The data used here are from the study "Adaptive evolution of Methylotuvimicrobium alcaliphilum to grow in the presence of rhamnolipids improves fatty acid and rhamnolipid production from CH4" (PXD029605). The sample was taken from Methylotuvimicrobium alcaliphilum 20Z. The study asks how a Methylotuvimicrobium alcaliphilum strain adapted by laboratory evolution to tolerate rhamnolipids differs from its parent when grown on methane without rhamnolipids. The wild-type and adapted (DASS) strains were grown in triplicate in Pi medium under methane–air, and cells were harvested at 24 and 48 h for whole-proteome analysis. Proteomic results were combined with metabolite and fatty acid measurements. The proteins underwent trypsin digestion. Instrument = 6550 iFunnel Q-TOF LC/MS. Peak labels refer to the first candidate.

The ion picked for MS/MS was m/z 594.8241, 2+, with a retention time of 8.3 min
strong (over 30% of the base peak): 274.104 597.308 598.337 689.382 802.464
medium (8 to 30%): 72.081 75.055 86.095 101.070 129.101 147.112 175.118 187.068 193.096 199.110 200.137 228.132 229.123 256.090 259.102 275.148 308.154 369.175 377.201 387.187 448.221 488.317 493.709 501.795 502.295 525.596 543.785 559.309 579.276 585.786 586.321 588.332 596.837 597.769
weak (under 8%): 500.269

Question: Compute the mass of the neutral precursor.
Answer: Take the m/z, subtract 1.00728, multiply what remains by 2, and you get 1187.634 Da.

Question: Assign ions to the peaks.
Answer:
86.095: imm. L/I
129.101: y(1)-H2O+
147.112: y(1)+
256.090: b(3)-H2O+
274.104: b(3)+
369.175: b(4)-H2O+
387.187: b(4)+
500.269: b(5)+
501.795: y(9)++
559.309: y(10)++
586.321: parent-NH3++
588.332: y(5)+
689.382: y(6)+
802.464: y(7)+

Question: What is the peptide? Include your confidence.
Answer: ADSLITPTDKK (confidence 99%)

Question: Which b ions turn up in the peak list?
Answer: b3, b4 and b5.

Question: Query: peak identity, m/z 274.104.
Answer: m/z 274.104 is assigned as b(3)+, that is, the first 3 residues (ADS), charge 1+.

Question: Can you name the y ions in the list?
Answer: y1, y5, y6, y7, y9 and y10.

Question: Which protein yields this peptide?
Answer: Particulate methane monooxygenase, B subunit (pmoB, G4SZ64), residues 224 to 234.